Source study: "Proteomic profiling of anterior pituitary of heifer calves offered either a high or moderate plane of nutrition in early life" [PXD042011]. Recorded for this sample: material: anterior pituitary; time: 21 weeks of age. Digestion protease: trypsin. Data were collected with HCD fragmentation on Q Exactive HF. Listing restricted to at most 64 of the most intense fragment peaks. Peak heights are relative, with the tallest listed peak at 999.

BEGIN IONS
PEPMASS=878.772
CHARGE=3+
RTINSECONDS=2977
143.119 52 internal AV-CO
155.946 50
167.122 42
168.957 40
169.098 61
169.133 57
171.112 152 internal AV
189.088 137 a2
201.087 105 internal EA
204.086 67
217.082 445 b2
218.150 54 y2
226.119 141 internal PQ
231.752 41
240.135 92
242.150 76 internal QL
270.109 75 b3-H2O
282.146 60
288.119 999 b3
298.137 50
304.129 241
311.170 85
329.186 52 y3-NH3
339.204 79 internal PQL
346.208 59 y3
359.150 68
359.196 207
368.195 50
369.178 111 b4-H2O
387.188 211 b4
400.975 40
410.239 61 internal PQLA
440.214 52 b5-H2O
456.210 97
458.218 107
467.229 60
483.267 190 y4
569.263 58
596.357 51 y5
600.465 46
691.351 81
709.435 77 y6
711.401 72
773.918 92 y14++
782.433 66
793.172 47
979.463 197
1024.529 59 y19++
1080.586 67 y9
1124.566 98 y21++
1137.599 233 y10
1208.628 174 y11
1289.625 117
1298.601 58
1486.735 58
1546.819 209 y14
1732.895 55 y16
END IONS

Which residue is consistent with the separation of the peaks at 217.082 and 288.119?
The separation is 71.037, consistent with alanine (A) at residue mass 71.037.

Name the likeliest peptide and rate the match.
SEAVAESVEGEPQLAGNQELLHQAK (confidence 0.99)

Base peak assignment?
mz=288.119; ion=b3; description=the first 3 residues (SEA), charge 1+